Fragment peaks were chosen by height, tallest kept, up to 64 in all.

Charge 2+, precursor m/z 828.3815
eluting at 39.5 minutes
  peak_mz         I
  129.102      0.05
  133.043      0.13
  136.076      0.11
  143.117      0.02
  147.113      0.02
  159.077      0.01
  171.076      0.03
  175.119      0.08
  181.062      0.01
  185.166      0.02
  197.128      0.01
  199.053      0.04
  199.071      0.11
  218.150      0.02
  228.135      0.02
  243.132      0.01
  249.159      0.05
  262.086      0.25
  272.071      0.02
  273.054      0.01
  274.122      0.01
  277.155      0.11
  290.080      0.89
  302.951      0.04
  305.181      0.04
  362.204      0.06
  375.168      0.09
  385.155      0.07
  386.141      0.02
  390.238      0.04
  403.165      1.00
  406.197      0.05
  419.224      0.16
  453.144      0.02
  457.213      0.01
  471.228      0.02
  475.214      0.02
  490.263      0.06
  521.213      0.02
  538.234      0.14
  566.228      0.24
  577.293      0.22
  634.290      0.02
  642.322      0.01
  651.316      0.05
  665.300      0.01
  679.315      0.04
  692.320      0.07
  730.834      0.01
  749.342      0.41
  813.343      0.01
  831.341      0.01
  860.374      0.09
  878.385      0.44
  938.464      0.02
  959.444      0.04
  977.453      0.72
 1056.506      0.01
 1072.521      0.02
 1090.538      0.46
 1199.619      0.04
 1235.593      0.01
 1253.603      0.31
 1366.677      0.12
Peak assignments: {"y1 +K": 147.11, "y2 +A": 218.15, "y3 +S": 305.18, "y4 +G": 362.20, "y5 +G": 419.22, "y6 +A": 490.26, "y7 +S": 577.29, "y8 +D": 692.32, "y9 +G": 749.34, "y10 +E": 878.39, "y11 +V": 977.45, "y12 +I": 1090.54, "y13 +Y": 1253.60, "y14 +L": 1366.68, "b2 +C[+57.0215]E": 290.08, "b3 +L": 403.17, "b4 +Y": 566.23, "b5 +I": 679.32, "y1-H2O": 129.10, "y10-H2O": 860.37, "y11-H2O": 959.44, "y12-H2O": 1072.52, "y13-H2O": 1235.59, "b2-H2O": 272.07, "b3-H2O": 385.16, "a1": 133.04, "a2": 262.09, "a4": 538.23, "a5": 651.32, "int(SA)": 159.08, "int(EL)": 243.13, "int(LY-CO)": 249.16, "int(LY)": 277.16, "int(LYI)": 390.24, "int(ELY)": 406.20, "Imm-Y": 136.08}
Plausible peptides:
  C[+57.0215]ELYIVEGDSAGGSAK	0.99
Chemical formula: C69H110N18O27S
Calculated monoisotopic mass: 1654.7509 Da
Error: -1.5 ppm
Intensity explained: 90%
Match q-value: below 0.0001
Protein: DNA gyrase subunit B (gyrB, Q0RUP2)
Position in protein: 435-450
Protein's organism: Frankia alni

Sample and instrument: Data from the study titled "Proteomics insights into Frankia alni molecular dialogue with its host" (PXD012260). The sample under study is from Frankia alni ACN14a. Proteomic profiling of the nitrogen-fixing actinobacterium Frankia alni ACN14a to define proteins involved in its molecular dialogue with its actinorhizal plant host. Sample conditions: strain: ACN14a. enzyme=trypsin. The spectra were recorded on Q Exactive.